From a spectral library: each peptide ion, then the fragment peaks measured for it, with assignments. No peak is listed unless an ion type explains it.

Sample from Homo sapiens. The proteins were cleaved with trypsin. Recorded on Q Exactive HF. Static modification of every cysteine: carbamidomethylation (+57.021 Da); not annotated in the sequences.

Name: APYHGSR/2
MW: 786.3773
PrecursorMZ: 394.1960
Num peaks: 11
110.072 46 Imm-H
136.076 15 Imm-Y
141.102 45 a2
169.097 24 b2
175.119 27 y1
228.619 58 y4++
301.128 16 int(YH)
319.171 70 y3
358.677 49 y6++
456.231 100 y4
619.290 79 y5
Match probability: 99%

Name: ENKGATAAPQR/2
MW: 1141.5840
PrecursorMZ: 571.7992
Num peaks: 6
226.118 19 int(PQ)
471.270 20 y4
542.302 15 y5
643.359 18 y6
714.389 16 y7
771.400 100 y8
Match probability: 99%